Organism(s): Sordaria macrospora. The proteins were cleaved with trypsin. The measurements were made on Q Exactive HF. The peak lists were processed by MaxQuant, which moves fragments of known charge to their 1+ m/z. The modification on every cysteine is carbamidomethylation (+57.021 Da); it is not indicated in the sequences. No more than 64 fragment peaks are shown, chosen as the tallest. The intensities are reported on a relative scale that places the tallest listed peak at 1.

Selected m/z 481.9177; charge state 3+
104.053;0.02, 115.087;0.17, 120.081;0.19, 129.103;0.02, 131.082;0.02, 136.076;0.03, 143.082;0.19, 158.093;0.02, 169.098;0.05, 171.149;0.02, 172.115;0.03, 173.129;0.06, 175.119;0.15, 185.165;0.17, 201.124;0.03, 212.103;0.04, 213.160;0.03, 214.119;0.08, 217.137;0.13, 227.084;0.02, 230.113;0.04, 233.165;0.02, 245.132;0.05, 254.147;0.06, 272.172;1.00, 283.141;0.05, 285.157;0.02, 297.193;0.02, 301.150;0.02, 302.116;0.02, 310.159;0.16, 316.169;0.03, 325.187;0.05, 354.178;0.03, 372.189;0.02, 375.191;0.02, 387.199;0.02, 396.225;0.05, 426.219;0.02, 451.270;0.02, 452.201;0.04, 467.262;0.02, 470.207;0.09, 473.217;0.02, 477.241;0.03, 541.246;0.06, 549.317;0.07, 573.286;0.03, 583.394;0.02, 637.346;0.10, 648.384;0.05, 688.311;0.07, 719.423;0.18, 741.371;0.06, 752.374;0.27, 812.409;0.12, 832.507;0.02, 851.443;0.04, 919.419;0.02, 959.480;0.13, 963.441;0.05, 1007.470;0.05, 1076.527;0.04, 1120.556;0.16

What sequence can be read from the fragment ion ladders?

The precursor's neutral mass is 1442.731 Da, given m/z 481.9177 and charge 3+.

y ladder, read from the C-terminal end, beginning with water plus a proton (19.018):
y1 175.119: +156.101 = R
y2 272.172: +97.053 = P
y3 387.199: +115.027 = D
y4 741.371: +354.172 = K(+226.08)
y5 812.409: +71.038 = A
y6 959.480: +147.071 = F
Final y -> MH+: 484.26 = a stretch that the mass alone does not identify

b series, reading in from the N-terminus, initial value a proton (1.007):
b2 143.082: +142.075 = a gap consistent with A + A
b3 214.119: +71.037 = A
b4 285.157: +71.038 = A
b5 372.189: +87.032 = S

b 372.189 plus y 959.480 differs from the neutral mass plus two protons by 113.08 = L/I

Sequence with mass gaps: [142.075]AASLFAK[Biotin]DPR. Read L as L or I.

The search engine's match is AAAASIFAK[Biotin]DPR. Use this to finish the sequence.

142.075 = AA (calculated 142.074)
Total: 1442.734 Da calculated, 1442.731 Da from the precursor.

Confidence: highly likely, 90%
Annotated peaks: 115.087 a2 | 120.081 Imm-F | 143.082 b2 | 158.093 y1-NH3 | 173.129 int. SI-CO | 175.119 y1 | 201.124 int. SI | 212.103 int. AAS-H2O | 214.119 b3 | 230.113 int. AAS | 272.172 y2 | 285.157 b4 | 301.150 int. AAAS | 354.178 b5-H2O | 372.189 b5 | 387.199 y3 | 426.219 int. AK[Biotin] | 467.262 b6-H2O | 470.207 int. K[Biotin]D | 541.246 int. AK[Biotin]D | 573.286 int. FAK[Biotin] | 688.311 int. FAK[Biotin]D | 741.371 y4 | 812.409 y5 | 959.480 y6